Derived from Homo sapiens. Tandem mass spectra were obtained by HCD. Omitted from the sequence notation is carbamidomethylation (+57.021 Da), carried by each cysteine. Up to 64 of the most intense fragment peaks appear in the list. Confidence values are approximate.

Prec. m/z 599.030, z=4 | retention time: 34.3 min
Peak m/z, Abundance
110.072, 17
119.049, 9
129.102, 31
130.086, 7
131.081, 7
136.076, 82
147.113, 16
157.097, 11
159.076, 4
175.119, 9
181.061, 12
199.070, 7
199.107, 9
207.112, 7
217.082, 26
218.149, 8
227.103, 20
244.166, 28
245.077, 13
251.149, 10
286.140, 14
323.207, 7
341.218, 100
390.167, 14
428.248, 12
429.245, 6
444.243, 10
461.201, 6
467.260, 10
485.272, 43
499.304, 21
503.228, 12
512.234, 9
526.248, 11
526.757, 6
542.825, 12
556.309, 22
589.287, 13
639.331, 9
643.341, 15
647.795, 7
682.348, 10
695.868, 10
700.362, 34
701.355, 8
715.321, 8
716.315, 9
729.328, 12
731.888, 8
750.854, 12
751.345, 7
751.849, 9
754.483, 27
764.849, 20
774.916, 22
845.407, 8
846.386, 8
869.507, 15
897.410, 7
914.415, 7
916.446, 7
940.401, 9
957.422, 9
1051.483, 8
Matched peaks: y1 +K = 147.113, y2 +P = 244.166, y3 +P = 341.218, y4 +S = 428.248, y5 +G = 485.272, y6 +A = 556.309, y7 +S = 643.341, y8 +G = 700.362, y1-H2O = 129.102, y1-NH3 = 130.086, y3-H2O = 323.207, y5-H2O = 467.260, y8-H2O = 682.348, y10-H2O = 916.446, internal SA-CO = 131.081, internal SA = 159.076, internal PE-CO = 199.107, internal PE = 227.103, internal HI = 251.149, internal PEY = 390.167, internal PEYA = 461.201, immonium H = 110.072, immonium Y = 136.076
Proposed sequence: [Acetyl]-EVCHITCKPEYAYGSAGSPPK
Reliability: probable, 90%
Modifications: acetylation on the N-terminus | Calculated mass: 2392.0828 Da | Source protein: Peptidyl-prolyl cis-trans isomerase FKBP4 (FKBP4, Q02790) | Location: 101-121